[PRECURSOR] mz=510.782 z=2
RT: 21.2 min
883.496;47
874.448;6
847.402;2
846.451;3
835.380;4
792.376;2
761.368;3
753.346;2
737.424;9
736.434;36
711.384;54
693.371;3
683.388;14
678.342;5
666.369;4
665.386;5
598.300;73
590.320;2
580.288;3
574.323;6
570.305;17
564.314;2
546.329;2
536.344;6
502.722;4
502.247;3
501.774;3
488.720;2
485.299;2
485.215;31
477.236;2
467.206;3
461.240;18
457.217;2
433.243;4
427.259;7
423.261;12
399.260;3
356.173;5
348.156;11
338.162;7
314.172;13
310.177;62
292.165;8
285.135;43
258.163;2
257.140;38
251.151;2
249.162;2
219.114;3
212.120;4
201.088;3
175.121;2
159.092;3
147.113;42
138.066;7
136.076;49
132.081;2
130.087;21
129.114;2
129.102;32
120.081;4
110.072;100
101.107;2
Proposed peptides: {"HFAELIYK": "99%"}
Matched intensity: 86%
Protein match: H(2)/formate:CoB-CoM heterodisulfide,ferredoxin reductase subunit B2 (hdrB2, Q6LYD8)
Protein's organism: Methanococcus maripaludis
Peak labels:
101.107 → immonium K
110.072 → immonium H
120.081 → immonium F
129.102 → y1-H2O
130.087 → y1-NH3
136.076 → immonium Y
147.113 → y1
201.088 → AE internal
219.114 → FA internal
257.140 → a2
285.135 → b2
292.165 → y2-H2O
310.177 → y2
314.172 → AEL internal
338.162 → b3-H2O
348.156 → FAE internal
356.173 → b3
423.261 → y3
427.259 → AELI internal
433.243 → y7-H2O^2
457.217 → a4
461.240 → FAEL internal
467.206 → b4-H2O
485.215 → b4
501.774 → precursor-H2O^2
536.344 → y4
570.305 → a5
580.288 → b5-H2O
598.300 → b5
665.386 → y5
683.388 → a6
693.371 → b6-H2O
711.384 → b6
846.451 → a7
874.448 → b7
883.496 → y7

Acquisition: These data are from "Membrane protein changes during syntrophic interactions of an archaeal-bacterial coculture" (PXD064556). The study covers Nitratidesulfovibrio vulgaris str. Hildenborough and Methanococcus maripaludis S2. Conditions of this sample: treatment: monoculture; material: whole cells; medium: CCMA medium, anaerobic, 37 °C; time: stationary phase. Protein cleavage by trypsin. For these measurements the instrument was Orbitrap Exploris 480 and fragmentation was done by HCD.